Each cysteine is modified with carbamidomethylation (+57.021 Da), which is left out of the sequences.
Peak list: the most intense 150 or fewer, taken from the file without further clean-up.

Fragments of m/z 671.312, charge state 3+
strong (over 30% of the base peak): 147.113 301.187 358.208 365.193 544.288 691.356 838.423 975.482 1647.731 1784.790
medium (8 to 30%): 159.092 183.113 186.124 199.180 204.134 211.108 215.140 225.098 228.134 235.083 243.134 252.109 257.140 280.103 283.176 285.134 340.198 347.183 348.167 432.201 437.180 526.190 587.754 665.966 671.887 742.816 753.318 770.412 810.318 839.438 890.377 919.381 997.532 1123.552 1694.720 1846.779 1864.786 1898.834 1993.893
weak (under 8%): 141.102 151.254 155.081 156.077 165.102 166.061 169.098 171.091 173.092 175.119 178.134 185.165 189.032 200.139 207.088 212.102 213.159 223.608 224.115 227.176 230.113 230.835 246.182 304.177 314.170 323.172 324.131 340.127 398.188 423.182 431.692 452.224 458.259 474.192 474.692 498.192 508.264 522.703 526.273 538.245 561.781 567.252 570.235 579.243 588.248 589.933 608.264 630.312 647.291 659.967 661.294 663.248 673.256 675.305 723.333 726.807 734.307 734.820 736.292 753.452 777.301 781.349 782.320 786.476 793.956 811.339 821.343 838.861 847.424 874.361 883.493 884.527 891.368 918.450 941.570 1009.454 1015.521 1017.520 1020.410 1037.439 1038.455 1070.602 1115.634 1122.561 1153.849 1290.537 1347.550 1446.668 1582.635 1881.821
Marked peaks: 147.113 y1, 155.081 GP internal, 159.092 W immonium, 186.124 y2-H2O, 200.139 a2, 204.134 y2, 207.088 HS-H2O internal, 211.108 b2-NH3, 212.102 GPG internal, 224.115 NH-CO internal, 225.098 HS internal, 228.134 b2, 252.109 NH internal, 257.140 HF-CO internal, 283.176 y3-H2O, 285.134 HF internal, 301.187 y3, 324.131 GEH internal, 340.127 HSD internal, 340.198 y4-H2O, 347.183 b3-H2O, 348.167 b3-NH3, 358.208 y4, 365.193 b3, 432.201 FHF internal, 437.180 b8-NH3^2, 452.224 b4, 538.245 FFWG internal, 544.288 y5, 561.781 y9^2, 567.252 b5, 579.243 b10-NH3^2, 587.754 b10^2, 630.312 y10^2, 661.294 b11^2, 691.356 y6, 734.820 b12^2, 736.292 b7-NH3, 753.318 b7, 838.423 y7, 890.377 b8, 975.482 y8, 1009.454 a9, 1020.410 b9-NH3, 1037.439 b9, 1122.561 y9, 1647.731 y14, 1694.720 b14-NH3, 1784.790 y15, 1881.821 y16-NH3, 1898.834 y16
Possible identities:
- INHSDGEHFHFFWGPGK, 0.99
Modified residues: none | Backbone bonds with an ion: 15 of 16 | Protein match: Putative 4Fe-4S ferredoxin iron-sulfur binding domain protein (NVIE_023810, A0A060HU55) | Precursor neutral mass: 2010.914 Da | Residues whose order the peaks leave open: G6-E7

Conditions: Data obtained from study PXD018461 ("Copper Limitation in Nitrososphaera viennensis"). The biological material was derived from Nitrososphaera viennensis EN76. Experimental condition: strain: EN76; material: cells; treatment: copper limitation (TETA chelator); time: 13 days; extract: TRIzol protein extract. Protease: trypsin. Instrument used: Q Exactive Plus. The peak lists were processed by MaxQuant, which moves fragments of known charge to their 1+ m/z.